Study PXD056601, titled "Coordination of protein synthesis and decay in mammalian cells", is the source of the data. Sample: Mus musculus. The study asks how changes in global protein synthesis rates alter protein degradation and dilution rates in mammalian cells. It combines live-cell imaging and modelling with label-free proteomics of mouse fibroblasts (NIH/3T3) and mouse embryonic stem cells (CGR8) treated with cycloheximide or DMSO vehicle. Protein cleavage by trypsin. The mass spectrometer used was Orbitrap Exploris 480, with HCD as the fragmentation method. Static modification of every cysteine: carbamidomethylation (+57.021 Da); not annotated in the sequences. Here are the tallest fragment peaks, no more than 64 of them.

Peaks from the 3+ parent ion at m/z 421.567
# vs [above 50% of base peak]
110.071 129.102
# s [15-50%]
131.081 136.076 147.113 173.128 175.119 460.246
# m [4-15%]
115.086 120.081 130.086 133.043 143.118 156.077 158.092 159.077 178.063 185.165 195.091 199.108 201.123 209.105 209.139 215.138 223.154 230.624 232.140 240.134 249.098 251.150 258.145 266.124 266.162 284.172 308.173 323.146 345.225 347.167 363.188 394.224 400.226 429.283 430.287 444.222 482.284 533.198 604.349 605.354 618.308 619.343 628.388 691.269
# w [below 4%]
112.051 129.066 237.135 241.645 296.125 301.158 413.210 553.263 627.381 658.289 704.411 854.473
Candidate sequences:
1) KESMTLERLR	60%
Precursor neutral mass: 1261.679 Da
Peaks accounted for: y1+ = 175.119; b2+ = 258.145; y1-NH3+ = 158.092; b2-H2O+ = 240.134